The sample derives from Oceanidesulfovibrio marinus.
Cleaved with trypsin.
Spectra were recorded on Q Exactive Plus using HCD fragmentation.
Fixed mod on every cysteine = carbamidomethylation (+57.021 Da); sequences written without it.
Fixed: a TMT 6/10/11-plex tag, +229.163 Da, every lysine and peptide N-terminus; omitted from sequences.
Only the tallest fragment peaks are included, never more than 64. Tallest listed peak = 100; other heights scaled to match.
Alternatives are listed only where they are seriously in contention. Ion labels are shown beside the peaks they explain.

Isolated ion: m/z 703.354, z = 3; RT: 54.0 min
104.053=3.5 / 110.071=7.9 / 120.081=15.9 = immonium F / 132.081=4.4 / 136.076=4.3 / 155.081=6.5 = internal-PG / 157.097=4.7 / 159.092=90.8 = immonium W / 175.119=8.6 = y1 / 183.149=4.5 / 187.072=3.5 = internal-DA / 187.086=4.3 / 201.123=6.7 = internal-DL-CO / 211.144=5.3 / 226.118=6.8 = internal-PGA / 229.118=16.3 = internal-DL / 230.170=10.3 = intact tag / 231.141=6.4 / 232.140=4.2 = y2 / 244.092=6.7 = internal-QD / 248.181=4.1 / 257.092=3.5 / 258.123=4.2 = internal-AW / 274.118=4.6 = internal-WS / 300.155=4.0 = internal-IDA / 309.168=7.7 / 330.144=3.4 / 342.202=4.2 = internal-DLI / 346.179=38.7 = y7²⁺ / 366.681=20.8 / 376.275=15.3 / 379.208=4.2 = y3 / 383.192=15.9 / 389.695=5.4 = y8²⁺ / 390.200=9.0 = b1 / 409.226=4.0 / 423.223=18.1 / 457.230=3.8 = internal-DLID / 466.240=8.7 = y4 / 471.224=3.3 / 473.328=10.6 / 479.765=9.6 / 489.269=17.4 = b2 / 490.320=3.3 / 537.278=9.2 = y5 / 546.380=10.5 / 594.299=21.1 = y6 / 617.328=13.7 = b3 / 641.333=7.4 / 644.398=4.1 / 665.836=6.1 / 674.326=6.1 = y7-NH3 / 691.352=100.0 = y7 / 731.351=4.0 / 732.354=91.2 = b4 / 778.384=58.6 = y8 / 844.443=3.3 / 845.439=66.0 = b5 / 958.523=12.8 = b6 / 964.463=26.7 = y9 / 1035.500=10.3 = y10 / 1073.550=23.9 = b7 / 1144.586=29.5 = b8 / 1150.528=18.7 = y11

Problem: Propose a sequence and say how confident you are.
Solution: {"CVQDLIDAWSPGASFGR": "secure, 99%"}

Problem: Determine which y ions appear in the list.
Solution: y1, y2, y3, y4, y5, y6, y7, y8, y9, y10 and y11.

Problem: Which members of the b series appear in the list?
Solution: b1, b2, b3, b4, b5, b6, b7 and b8.